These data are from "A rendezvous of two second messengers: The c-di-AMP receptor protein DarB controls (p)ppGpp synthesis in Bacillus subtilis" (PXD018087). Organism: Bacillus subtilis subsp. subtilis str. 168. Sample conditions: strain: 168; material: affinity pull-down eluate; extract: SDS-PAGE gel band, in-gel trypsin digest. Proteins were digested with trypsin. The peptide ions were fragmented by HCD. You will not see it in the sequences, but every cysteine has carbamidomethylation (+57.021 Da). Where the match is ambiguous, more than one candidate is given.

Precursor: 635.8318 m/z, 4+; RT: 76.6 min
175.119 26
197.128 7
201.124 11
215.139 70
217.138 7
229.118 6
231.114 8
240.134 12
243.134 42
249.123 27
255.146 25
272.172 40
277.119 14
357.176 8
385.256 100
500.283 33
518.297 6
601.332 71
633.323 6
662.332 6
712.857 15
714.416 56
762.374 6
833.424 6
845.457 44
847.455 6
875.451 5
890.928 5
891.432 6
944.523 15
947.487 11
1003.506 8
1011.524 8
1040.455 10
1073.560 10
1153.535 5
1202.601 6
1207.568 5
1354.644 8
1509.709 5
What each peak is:
175.119  y1 +R
272.172  y2 +P
385.256  y3 +I
500.283  y4 +D
601.332  y5 +T
714.416  y6 +L
845.457  y7 +M
944.523  y8 +V
1073.560  y9 +E
662.332  y11²⁺ +VE[+21.9819]
712.857  y12²⁺ +T
833.424  y14²⁺ +QI
947.487  y16²⁺ +LD
1011.524  y17²⁺ +K
243.134  b2 +IE
875.451  b7
1003.506  b8 +Q
255.146  y2-NH3
1207.568  y10-NH3
215.139  a2
847.455  a7
201.124  int. TV
229.118  int. LD
231.114  int. VM
249.123  int. EF-CO
277.119  int. EF
357.176  int. LDQ
518.297  int. FEKL
Best candidate: IEFEKLDQITVEEVMLTDIPR plus a sodium ion in place of a proton (+21.982 Da), site not determined, probable
Protein match: Cyclic di-AMP receptor B (darB, O31698)
Location: 76-96
Precursor neutral mass: 2539.298 Da